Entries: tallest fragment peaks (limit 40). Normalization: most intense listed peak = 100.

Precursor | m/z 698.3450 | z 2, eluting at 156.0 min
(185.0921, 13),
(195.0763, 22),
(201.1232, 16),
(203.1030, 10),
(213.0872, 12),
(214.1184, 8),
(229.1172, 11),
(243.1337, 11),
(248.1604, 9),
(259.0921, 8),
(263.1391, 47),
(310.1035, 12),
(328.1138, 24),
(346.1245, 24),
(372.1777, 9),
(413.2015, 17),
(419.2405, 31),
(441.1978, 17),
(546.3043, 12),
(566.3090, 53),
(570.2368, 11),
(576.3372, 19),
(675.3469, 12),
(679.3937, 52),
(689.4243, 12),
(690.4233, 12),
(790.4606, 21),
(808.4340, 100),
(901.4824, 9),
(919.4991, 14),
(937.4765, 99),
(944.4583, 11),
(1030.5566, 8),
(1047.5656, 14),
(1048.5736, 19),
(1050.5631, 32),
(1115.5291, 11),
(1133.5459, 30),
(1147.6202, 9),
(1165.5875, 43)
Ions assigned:
263.1391 → y2
419.2405 → y3
566.3090 → y4
679.3937 → y5
808.4340 → y6
937.4765 → y7
1050.5631 → y8
1165.5875 → y9
346.1245 → b3
1133.5459 → b9
213.0872 → b2-H2O
328.1138 → b3-H2O
441.1978 → b4-H2O
570.2368 → b5-H2O
1115.5291 → b9-H2O
203.1030 → a2
201.1232 → internal-DL-CO
229.1172 → internal-DL
243.1337 → internal-LQ[Deamidated]
259.0921 → internal-Q[Deamidated]E
372.1777 → internal-LQ[Deamidated]E
546.3043 → internal-ELFR
Likeliest peptide: ETDLQ[Deamidated]ELFRPF [99%]
Mods: deamidation on Q5; Elemental formula: C64H94N14O21; Calculated monoisotopic mass: 1394.6718 Da; Backbone bonds with an ion: 8 of 10; Protein's organism: Homo sapiens; Residues the ladder does not order: E1-T2, P10-F11

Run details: Sampled organism(s): Homo sapiens. Sample details: run type: fraction series; material: cell lysate tryptic digest; method: 2D SCX-RP UHPLC-MS/MS, long gradients; fraction: SCX 10 mM salt step. The data were collected using HCD fragmentation.